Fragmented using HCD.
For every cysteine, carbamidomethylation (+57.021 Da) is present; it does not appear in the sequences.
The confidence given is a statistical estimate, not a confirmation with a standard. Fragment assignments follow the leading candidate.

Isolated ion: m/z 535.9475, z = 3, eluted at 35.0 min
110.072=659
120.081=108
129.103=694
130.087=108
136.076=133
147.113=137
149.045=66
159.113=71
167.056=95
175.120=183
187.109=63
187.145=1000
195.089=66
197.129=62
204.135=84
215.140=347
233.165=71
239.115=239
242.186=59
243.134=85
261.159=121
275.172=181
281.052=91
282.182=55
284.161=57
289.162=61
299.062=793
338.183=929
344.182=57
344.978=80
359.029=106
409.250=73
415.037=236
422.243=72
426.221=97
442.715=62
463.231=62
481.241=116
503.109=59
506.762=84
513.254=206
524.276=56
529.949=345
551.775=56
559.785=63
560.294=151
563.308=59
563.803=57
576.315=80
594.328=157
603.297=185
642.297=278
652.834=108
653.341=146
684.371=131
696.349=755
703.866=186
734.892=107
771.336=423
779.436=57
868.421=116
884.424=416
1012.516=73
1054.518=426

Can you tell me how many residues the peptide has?
Residue count: 13.

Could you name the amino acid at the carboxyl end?
Arginine, written R.

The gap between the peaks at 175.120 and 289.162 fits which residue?
For a gap of 114.042, the match is asparagine (N), with residue mass 114.043.

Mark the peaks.
110.072 H immonium | 175.120 y1+ | 239.115 b2+ | 289.162 y2+ | 344.182 internal-TLE | 409.250 b7-H2O++ | 426.221 y3+ | 442.715 y7++ | 463.231 b4-H2O+ | 481.241 b4+ | 506.762 y8++ | 513.254 y4+ | 529.949 parent-H2O+++ | 563.308 y9++ | 576.315 b5-H2O+ | 594.328 b5+ | 642.297 y5+ | 684.371 y11++ | 734.892 y12++ | 771.336 y6+ | 884.424 y7+ | 1012.516 y8+

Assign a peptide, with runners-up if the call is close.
{"HTLELKLEESHNR": "90%"}

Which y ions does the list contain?
y1, y2, y3, y4, y5, y6, y7, y8, y9, y11 and y12.